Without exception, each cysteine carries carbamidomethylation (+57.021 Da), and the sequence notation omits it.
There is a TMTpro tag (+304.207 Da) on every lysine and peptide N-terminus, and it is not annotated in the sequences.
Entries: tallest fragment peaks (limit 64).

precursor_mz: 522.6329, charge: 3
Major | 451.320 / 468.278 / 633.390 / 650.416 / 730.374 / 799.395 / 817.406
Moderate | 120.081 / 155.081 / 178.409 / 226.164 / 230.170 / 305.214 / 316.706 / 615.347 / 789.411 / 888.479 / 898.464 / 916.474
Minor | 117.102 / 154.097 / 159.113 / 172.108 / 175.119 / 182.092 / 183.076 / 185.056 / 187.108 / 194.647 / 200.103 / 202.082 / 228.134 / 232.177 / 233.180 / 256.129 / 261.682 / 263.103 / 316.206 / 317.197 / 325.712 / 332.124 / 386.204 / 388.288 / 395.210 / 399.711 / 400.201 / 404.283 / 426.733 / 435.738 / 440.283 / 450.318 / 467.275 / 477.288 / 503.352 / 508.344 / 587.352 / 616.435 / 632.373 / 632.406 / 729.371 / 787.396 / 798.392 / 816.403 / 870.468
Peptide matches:
1. YFDSVQAK, 99%
Modified residues: only the fixed ones; Calculated mass: 1564.8746 Da; Precursor error: +1.4 ppm; Bonds covered: 7 of 7; Organism: Homo sapiens; Neutral mass: 1564.877 Da
Peak annotations: 817.406 -> b4; 451.320 -> y1; 730.374 -> b3; 799.395 -> b4-H2O; 468.278 -> b1; 650.416 -> y3; 633.390 -> y3-NH3; 615.347 -> b2; 916.474 -> b5; 120.081 -> imm(F); 888.479 -> a5; 305.214 -> tag ion; 789.411 -> a4; 898.464 -> b5-H2O; 226.164 -> y1(2+); 440.283 -> a1; 261.682 -> y2(2+); 159.113 -> int SV-CO; 632.406 -> y3-H2O; 228.134 -> int VQ; 263.103 -> int FD; 587.352 -> a2; 172.108 -> int QA-CO; 467.275 -> y6-H2O(2+); 386.204 -> int SVQA; 317.197 -> y3-NH3(2+); 200.103 -> int QA; 187.108 -> int SV; 325.712 -> y3(2+)

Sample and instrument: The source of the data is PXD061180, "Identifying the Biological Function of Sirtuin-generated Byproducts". Source species: Homo sapiens. Conditions of this sample: strain: HCT116; material: cell lysate; extract: soluble fraction after 48-58 °C heat gradient; multiplexed treatments: water control, O-acetyl-ADP-ribose, ADP-ribose, nicotinamide, NAD, AMP (1 mM each). Digested with trypsin. The spectra come from Orbitrap Fusion Lumos, and fragmentation was by HCD.